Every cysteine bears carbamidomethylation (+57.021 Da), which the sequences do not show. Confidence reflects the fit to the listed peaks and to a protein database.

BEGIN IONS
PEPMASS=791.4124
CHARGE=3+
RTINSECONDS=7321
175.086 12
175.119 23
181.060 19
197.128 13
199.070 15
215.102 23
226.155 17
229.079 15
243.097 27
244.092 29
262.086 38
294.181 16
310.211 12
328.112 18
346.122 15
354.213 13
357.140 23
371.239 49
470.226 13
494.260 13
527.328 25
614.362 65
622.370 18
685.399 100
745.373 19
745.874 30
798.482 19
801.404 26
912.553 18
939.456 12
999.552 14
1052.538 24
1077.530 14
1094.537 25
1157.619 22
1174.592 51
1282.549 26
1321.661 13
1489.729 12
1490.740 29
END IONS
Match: (+26)-SETSPKPWIYGTSNLASGVPVR
Chance of being right: 0.75
Next best: other, probability 0.25
Measured neutral mass: 2371.215 Da
Assignments: y1 +R at 175.119 | y3 +PV at 371.239 | y5 +GV at 527.328 | y6 +S at 614.362 | y7 +A at 685.399 | y8 +L at 798.482 | y10 +SN at 999.552 | y12 +GT at 1157.619 | b2 +(+26)-SE at 243.097 | b8 at 939.456 | b8++ at 470.226 | b9 +I at 1052.538 | y3-NH3 at 354.213 | a2 at 215.102 | internal VP at 197.128 | internal PK at 226.155 | internal PKPWI at 622.370

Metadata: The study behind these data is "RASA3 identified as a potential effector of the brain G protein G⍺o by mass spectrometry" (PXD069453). Taxonomy: Mus musculus. Experimental condition: material: whole brain lysate immunoprecipitate; treatment: anti-Gαo IP, GTPγS; dose: 100 µM nucleotide; extract: gel plug in-gel tryptic digest. Digestion of the proteins employed trypsin. Instrument for these spectra: Q Exactive Plus.